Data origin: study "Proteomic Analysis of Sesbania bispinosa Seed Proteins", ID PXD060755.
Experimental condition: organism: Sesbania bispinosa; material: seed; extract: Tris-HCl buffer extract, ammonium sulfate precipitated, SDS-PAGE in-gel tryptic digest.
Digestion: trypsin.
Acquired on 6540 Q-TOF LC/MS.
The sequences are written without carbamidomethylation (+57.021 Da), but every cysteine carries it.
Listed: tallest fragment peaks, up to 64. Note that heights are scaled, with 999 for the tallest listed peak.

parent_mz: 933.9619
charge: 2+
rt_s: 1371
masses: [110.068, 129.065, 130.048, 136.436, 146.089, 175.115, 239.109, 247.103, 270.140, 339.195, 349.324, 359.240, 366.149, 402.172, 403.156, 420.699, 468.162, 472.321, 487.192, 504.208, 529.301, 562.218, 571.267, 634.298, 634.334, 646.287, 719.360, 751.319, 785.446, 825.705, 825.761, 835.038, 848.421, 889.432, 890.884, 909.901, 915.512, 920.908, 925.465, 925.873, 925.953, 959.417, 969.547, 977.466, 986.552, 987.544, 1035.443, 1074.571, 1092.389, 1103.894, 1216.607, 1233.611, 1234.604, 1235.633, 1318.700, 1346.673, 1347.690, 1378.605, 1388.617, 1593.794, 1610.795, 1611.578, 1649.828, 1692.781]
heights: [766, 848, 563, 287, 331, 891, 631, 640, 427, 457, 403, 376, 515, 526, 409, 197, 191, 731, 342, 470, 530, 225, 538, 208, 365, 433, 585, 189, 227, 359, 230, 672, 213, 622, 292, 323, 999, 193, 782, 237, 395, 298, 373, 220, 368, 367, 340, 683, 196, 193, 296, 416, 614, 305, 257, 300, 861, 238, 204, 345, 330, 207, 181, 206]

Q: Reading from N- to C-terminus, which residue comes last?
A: Arginine, R.

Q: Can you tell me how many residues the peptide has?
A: Its length is 16 residues.

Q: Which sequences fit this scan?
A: QQYTLCSASLQDIIAR
Match confidence: 0.99

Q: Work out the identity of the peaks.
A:
175.115,y1
239.109,b2-H2O
359.240,y3
402.172,b3-H2O
403.156,b3-NH3
472.321,y4
504.208,b4-NH3
634.334,b5
915.512,y8
925.465,precursor-NH3(2+)
925.953,precursor-NH3(2+) isotope
969.547,y9-NH3
986.552,y9
987.544,y9 isotope
1216.607,y11-NH3
1233.611,y11
1234.604,y11 isotope
1346.673,y12
1378.605,b12-NH3
1593.794,y14-NH3
1610.795,y14
1692.781,b15